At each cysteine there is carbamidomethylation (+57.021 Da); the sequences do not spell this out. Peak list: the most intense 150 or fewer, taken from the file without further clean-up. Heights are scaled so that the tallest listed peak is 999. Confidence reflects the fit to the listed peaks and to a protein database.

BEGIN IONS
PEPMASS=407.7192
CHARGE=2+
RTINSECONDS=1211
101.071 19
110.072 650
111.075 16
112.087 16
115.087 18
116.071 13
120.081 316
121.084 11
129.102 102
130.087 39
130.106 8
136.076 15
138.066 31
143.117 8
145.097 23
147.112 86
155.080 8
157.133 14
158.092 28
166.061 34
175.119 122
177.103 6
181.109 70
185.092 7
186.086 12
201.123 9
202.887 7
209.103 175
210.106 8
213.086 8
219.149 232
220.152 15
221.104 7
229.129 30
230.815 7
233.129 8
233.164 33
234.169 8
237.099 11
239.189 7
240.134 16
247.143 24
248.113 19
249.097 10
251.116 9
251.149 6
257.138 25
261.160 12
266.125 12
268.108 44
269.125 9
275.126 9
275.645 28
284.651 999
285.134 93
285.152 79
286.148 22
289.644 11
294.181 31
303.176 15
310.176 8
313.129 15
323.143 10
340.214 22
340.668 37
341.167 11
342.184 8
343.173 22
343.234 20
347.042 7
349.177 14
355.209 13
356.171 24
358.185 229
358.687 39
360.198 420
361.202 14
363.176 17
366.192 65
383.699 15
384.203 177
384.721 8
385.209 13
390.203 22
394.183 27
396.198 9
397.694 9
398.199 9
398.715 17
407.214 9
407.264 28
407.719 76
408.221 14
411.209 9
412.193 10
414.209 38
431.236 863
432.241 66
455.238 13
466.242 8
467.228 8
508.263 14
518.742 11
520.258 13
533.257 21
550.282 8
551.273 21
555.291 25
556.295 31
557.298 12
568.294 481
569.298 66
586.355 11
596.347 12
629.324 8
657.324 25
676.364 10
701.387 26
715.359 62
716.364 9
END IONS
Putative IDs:
- VFHAGGAR (near certain, 99%)
PTMs: none; Molecular formula: C36H55N13O9; Calculated monoisotopic mass: 813.4246 Da; Precursor mass error: -0.9 ppm; Cleavages seen: 6 of 7; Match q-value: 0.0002; Taxon: Mus musculus
Fragment ions: 110.072 (Imm-H), 111.075 (Imm-H isotope), 112.087 (Imm-R-NH3), 120.081 (Imm-F), 121.084 (Imm-F isotope), 158.092 (y1-NH3), 175.119 (y1), 181.109 (internal-HA-CO), 186.086 (internal-AGG), 209.103 (internal-HA), 210.106 (internal-HA isotope), 219.149 (a2), 220.152 (a2 isotope), 229.129 (b2-H2O), 247.143 (b2), 257.138 (internal-FH-CO), 266.125 (internal-HAG), 284.651 (y6^2), 285.134 (internal-FH), 285.152 (y6^2 isotope), 286.148 (y3-NH3), 303.176 (y3), 323.143 (internal-HAGG), 343.173 (y4-NH3), 356.171 (internal-FHA), 358.185 (y7^2), 358.687 (y7^2 isotope), 360.198 (y4), 361.202 (y4 isotope), 366.192 (b3-H2O), 384.203 (b3), 385.209 (b3 isotope), 398.715 (p-H2O^2), 407.719 (p^2), 408.221 (p^2 isotope), 414.209 (y5-NH3), 431.236 (y5), 432.241 (y5 isotope), 455.238 (b4), 551.273 (b6-H2O), 568.294 (y6), 569.298 (y6 isotope), 715.359 (y7), 716.364 (y7 isotope)
Probably mixed in: ERPHHHAGNQTTALQHAK, charge 5, m/z 407.41; its peaks: 147.112 (y1), 355.209 (y3), 520.258 (b4), 596.347 (y5), 657.324 (b5)

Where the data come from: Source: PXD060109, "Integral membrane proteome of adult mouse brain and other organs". The biological source of the sample is Mus musculus. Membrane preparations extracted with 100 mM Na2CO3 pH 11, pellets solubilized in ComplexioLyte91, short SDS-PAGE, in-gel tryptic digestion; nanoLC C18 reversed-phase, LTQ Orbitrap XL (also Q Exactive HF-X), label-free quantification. Conditions of this sample: genotype: wild type; material: skeletal muscle; extract: integral membrane fraction (carbonate-extracted); time: adult. The protease used was trypsin.